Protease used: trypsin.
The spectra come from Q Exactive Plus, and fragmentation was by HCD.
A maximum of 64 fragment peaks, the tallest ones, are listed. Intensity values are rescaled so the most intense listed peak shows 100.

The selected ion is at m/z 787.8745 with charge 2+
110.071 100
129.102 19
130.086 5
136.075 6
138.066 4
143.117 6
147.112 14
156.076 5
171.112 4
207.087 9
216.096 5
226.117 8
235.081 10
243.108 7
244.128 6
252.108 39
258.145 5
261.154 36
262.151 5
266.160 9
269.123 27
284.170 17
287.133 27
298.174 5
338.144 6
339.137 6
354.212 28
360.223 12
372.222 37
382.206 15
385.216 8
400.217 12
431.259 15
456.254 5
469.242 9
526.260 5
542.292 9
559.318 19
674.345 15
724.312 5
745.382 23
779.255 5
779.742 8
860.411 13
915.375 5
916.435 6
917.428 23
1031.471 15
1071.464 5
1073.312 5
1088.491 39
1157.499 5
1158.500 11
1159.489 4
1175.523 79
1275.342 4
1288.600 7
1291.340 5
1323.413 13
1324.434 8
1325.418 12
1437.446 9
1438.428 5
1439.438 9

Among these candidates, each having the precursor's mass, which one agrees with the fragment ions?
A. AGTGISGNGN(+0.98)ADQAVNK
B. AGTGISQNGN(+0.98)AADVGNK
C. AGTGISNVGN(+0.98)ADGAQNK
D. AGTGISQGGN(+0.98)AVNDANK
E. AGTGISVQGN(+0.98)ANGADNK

Answer: A, AGTGISGNGN(+0.98)ADQAVNK. The matched b and y ions number 15 for A, 9 for B, 7 for C, 7 for D and 7 for E.

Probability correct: 95%
Labelled peaks: 147.112: y1 +K | 261.154: y2 +N | 360.223: y3 +V | 431.259: y4 +A | 559.318: y5 +Q | 674.345: y6 +D | 745.382: y7 +A | 860.411: y8 +N(+0.98) | 917.428: y9 +G | 1031.471: y10 +N | 1088.491: y11 +G | 1175.523: y12 +S | 1288.600: y13 +I | 287.133: b4 | 400.217: b5 +I | 129.102: y1-H2O | 130.086: y1-NH3 | 244.128: y2-NH3 | 542.292: y5-NH3 | 1071.464: y11-NH3 | 1158.500: y12-NH3 | 269.123: b4-H2O | 382.206: b5-H2O | 469.242: b6-H2O | 526.260: b7-H2O | 372.222: a5 | 143.117: int GI-CO | 171.112: int GI | 216.096: int GTG | 258.145: int GIS